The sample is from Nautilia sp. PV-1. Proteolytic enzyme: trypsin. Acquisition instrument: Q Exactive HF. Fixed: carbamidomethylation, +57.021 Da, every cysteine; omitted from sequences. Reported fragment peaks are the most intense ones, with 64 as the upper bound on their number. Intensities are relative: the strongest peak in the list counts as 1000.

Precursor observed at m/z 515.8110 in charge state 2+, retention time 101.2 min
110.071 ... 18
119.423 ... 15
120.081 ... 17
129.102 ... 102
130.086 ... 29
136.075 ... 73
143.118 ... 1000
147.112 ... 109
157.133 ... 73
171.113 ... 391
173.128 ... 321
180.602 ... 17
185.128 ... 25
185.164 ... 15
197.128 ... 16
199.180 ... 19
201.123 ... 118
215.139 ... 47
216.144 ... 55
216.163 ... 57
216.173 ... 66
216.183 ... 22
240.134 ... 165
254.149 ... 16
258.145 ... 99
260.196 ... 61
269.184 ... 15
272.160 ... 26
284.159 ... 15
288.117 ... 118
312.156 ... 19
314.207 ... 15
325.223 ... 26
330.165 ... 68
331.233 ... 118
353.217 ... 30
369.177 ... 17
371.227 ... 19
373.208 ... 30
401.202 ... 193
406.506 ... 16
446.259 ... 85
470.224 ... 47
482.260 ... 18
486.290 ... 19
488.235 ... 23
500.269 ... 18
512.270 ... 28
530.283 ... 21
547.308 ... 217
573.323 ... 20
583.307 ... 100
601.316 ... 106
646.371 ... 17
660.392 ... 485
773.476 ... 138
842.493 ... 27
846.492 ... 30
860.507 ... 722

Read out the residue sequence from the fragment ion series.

The neutral mass is 1029.607 Da for the 2+ precursor at m/z 515.8110.

y series, read from the C-terminus, beginning at water plus a proton (19.018):
y1 147.112: +128.094 = K
y2 260.196: +113.084 = L/I
y3 331.233: +71.037 = A
y4 446.259: +115.026 = D
y5 547.308: +101.049 = T
y6 660.392: +113.084 = L/I
y7 773.476: +113.084 = L/I
y8 860.507: +87.031 = S
Taking the last y ion from MH+ leaves 170.11 = tentatively A + V, or G + L/I, order unknown

Start at 1.007 (a proton) and follow the b series from the N-terminus:
b2 171.113: +170.106 = tentatively A + V, or G + L/I, order unknown
b3 258.145: +87.032 = S
b4 371.227: +113.082 = L/I

That gives {170.106}SLLTDALK; these steps do not settle the rest. Read L as L or I.

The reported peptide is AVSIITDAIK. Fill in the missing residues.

170.106 Da is AV, whose residues add up to 170.106.
The peptide's calculated mass is 1029.607 Da.

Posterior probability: 99%
Interpreted peaks: 143.118 = a2 | 860.507 = y8 | 660.392 = y6 | 171.113 = b2 | 173.128 = internal-SI-CO | 547.308 = y5 | 401.202 = internal-ITDA | 240.134 = b3-H2O | 773.476 = y7 | 288.117 = internal-TDA | 331.233 = y3 | 201.123 = internal-SI | 147.112 = y1 | 129.102 = y1-H2O | 258.145 = b3 | 446.259 = y4 | 157.133 = internal-AI-CO | 330.165 = internal-ITD | 260.196 = y2 | 215.139 = internal-IT | 353.217 = b4-H2O | 130.086 = y1-NH3 | 842.493 = y8-H2O | 185.128 = internal-AI | 530.283 = y5-NH3 | 371.227 = b4 | 312.156 = internal-ITD-H2O | 197.128 = internal-IT-H2O | 314.207 = y3-NH3